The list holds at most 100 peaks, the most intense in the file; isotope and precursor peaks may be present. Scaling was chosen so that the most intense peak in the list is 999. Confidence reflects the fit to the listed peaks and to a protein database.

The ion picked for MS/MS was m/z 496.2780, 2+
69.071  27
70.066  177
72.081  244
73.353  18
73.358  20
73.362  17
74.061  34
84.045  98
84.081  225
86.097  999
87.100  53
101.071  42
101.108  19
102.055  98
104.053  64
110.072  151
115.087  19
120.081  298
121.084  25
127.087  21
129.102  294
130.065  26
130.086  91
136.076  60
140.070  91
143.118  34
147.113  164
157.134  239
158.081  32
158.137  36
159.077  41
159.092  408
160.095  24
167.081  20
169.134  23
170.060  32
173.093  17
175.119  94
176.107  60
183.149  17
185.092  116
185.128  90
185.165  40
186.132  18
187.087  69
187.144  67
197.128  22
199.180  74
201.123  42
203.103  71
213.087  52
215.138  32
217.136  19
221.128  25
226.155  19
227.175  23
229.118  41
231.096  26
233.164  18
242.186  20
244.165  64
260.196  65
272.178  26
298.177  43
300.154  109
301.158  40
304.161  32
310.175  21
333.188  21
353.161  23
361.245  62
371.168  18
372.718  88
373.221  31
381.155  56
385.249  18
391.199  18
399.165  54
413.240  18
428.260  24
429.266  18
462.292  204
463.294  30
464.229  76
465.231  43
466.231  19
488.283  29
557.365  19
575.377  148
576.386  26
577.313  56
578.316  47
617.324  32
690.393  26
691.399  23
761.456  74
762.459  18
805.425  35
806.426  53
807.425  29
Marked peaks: y1 at 147.113, y2 at 260.196, y3 at 361.245, y4 at 462.292, y5 at 575.377, y6 at 761.456, b2 at 231.096, y1-H2O at 129.102, y1-NH3 at 130.086, y2-H2O at 242.186, y5-H2O at 557.365, y6-NH3²⁺ at 372.718, b2-H2O at 213.087, b3-H2O at 399.165, a1 at 102.055, a2 at 203.103, immonium T at 74.061, immonium E-H2O at 84.045, immonium K-NH3 at 84.081, immonium L/I at 86.097, immonium K at 101.108, immonium W at 159.092, immonium L/I 13C at 87.100, immonium W 13C at 160.095, y6-NH3²⁺ 13C at 373.221, y4 13C at 463.294, y5 13C at 576.386, y6 13C at 762.459
Rank 1: ETWLTTLK (99%)
Molecular formula: C46H74N10O14
Mass error: +2.9 ppm
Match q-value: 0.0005
Protein's organism: Nematostella vectensis
Precursor neutral mass: 990.541 Da
Stretches of unproven order: E1-T2

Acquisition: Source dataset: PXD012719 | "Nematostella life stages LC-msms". The sample under study is from Nematostella vectensis. Digestion enzyme: trypsin. Spectra from Q Exactive, fragmentation method HCD.